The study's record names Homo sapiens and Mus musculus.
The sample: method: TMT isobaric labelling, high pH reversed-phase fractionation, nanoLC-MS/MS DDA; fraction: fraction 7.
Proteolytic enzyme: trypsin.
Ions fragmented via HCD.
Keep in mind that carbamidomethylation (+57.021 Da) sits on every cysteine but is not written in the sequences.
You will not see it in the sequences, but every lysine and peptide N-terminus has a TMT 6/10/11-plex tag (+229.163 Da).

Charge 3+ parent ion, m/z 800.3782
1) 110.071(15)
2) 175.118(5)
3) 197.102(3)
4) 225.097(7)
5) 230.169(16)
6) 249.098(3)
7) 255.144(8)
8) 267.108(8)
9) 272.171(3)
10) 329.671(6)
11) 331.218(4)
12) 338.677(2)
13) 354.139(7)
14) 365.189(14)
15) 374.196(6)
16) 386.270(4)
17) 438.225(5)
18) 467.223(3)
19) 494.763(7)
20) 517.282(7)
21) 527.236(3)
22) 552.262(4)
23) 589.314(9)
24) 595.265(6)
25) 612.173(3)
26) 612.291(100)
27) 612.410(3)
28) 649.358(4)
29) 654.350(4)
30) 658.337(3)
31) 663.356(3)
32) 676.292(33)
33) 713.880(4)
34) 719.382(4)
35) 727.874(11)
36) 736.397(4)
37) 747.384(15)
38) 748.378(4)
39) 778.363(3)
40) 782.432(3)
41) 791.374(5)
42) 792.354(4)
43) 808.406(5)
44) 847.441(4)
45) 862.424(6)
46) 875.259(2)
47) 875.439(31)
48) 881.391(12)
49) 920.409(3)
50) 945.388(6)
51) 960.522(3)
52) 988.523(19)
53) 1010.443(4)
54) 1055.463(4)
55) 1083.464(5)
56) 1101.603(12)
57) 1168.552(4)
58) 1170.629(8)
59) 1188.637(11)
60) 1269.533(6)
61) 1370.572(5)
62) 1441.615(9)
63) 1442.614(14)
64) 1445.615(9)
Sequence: SSGQSAQLLSHEPGDPPCM[Oxidation]R
Conf.: 0.99
Modifications: oxidation on M19
Elemental formula: C95[13C]4H160N29[15N]O35S2
Precursor mass error: -3.4 ppm
Explained intensity: 62%
Backbone bonds with an ion: 10 of 19
Protein match: Nuclear pore complex protein Nup93 (Nup93, Q8BJ71)
Protein positions: 505-524
Taxon: Mus musculus
Order taken from the database: S1-Q4, S5-A6, P13-D15, P16-M19
Fragment matches:
imm(H) 110.071
y1 175.118
whole tag 230.169
internal-SHE 354.139
internal-LSHE 467.223
b4 589.314
y5-64 612.291
b11-18^2+ 654.350
b5-18 658.337
b11^2+ 663.356
y5 676.292
a6 719.382
b12^2+ 727.874
b6 747.384
a7 847.441
b15^2+ 862.424
b7 875.439
y8-64 881.391
y8 945.388
b8 988.523
b9 1101.603
b10-18 1170.629
b10 1188.637